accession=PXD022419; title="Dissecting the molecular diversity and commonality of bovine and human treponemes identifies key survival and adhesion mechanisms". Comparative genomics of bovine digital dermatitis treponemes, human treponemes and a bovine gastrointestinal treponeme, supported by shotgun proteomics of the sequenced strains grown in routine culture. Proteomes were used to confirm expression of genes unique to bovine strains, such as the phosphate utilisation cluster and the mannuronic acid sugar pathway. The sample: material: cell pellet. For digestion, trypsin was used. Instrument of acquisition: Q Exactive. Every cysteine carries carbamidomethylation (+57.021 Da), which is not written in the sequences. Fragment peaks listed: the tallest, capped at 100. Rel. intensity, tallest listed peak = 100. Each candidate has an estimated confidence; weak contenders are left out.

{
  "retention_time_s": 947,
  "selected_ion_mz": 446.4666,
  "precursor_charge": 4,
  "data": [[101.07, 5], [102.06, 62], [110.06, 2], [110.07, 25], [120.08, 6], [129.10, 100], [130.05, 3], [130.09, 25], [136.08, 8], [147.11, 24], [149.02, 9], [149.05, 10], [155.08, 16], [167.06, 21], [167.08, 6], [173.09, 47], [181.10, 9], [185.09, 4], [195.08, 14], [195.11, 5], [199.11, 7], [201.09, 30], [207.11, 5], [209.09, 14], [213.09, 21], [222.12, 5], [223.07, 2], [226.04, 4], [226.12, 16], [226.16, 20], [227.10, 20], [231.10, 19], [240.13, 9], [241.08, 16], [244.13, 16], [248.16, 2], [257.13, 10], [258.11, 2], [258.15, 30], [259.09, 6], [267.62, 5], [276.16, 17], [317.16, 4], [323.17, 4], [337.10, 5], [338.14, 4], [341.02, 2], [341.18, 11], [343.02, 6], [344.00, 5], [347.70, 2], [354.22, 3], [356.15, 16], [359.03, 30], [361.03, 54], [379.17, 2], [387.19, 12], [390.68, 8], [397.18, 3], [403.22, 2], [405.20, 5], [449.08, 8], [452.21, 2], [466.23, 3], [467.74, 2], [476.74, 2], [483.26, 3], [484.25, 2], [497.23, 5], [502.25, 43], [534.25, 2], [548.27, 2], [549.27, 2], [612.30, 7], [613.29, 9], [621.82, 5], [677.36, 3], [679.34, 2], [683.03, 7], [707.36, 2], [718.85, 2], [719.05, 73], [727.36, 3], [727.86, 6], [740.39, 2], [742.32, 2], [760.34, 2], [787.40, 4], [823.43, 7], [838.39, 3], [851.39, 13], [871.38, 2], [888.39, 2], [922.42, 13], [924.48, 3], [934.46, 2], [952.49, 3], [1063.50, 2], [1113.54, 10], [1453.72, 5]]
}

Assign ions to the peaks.
101.07 Imm-Q, 102.06 Imm-E, 129.10 y1-H2O, 130.09 y1-NH3, 147.11 y1, 173.09 a2, 201.09 b2, 258.15 y2-H2O, 276.16 y2, 338.14 internal-EEP-H2O, 341.18 internal-PDK, 354.22 internal-PKQ, 356.15 internal-EEP, 387.19 y3-H2O, 405.20 y3, 483.26 internal-PKQE, 502.25 y4, 548.27 y9-H2O 2+, 612.30 internal-PKQEE, 613.29 y5-H2O, 718.85 y12-NH3 2+, 727.36 y12 2+, 742.32 y6-H2O, 760.34 y6, 888.39 y7, 1113.54 y9, 1453.72 y12

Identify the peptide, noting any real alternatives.
AEEPDKPKQEEPEEK (0.99)
Probably co-isolated: HSTAHVM(ox)AAAVTK (3+), giving 248.16 y2, 397.18 b4, 534.25 b5, 851.39 b8, 922.42 b9